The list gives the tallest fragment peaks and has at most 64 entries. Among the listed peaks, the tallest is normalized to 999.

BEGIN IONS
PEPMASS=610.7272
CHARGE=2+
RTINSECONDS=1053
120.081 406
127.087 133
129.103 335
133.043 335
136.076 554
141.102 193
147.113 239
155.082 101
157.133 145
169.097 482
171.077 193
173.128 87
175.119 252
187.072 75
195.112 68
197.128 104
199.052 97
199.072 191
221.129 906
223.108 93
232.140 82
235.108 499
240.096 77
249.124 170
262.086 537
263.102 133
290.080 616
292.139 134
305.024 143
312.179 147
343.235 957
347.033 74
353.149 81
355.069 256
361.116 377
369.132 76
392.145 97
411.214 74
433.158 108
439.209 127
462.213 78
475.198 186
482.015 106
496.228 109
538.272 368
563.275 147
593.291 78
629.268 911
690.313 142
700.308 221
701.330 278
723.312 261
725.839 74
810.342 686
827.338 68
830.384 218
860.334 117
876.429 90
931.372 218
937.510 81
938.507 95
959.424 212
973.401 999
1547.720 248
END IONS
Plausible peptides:
  C[Carbamidomethyl]EAC[Carbamidomethyl]APGHFGD (0.99)
Mods: carbamidomethylation on C1 and carbamidomethylation on C4 | Calculated mass: 1219.4386 Da | Precursor mass error: +1.0 ppm | Matched intensity: 28% | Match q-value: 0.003 | From protein: Laminin subunit beta-2 (LAMB2, P55268) | Residues: 965-975 | Termini: one end was not made by the enzyme
Ion assignments: 475.198 is y4, 629.268 is y6, 700.308 is y7, 860.334 is y8, 931.372 is y9, 290.080 is b2, 361.116 is b3, 433.158 is b8-H2O++, 133.043 is a1, 262.086 is a2, 292.139 is PGH internal, 439.209 is PGHF internal, 496.228 is PGHFG internal, 120.081 is imm(F)

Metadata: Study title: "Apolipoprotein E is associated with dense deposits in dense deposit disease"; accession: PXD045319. The sample under study is from Homo sapiens. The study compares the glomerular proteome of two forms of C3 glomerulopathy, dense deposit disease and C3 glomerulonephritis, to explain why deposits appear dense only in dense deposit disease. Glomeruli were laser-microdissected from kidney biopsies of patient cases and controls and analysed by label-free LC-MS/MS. Experimental condition: material: laser-microdissected glomeruli (FFPE kidney biopsy). enzyme=trypsin.